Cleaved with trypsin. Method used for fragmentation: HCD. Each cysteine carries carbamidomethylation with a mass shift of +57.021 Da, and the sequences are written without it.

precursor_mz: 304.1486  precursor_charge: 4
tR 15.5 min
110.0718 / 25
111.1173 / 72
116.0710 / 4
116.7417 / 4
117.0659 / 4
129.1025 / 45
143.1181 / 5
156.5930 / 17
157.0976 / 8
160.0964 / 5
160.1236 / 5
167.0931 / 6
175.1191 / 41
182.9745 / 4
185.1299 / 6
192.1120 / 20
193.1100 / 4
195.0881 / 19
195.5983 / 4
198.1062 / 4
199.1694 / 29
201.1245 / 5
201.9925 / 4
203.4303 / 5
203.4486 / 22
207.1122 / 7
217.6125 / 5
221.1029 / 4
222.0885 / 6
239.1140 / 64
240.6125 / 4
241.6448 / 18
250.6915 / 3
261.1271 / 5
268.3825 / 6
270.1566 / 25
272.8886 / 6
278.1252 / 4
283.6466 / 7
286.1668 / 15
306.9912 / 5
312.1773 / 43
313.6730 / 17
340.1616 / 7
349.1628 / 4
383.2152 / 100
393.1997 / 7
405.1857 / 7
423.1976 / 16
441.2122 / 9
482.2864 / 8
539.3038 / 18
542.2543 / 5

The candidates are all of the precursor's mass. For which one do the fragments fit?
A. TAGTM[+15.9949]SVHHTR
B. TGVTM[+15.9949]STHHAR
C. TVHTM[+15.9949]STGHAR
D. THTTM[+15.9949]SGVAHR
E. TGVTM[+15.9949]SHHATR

D: THTTM[+15.9949]SGVAHR. The counts of b and y ions that match are 1 for A, 3 for B, 4 for C, 13 for D and 1 for E.

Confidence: 99%
Ion assignments:
imm H 110.0718
int GV-CO 129.1025
y2++ 156.5930
int GV 157.0976
y1 175.1191
y3++ 192.1120
b2-H2O 221.1029
b2 239.1140
y4++ 241.6448
y5++ 270.1566
y2 312.1773
y6++ 313.6730
b3 340.1616
y3 383.2152
b4-H2O 423.1976
b4 441.2122
y4 482.2864
y5 539.3038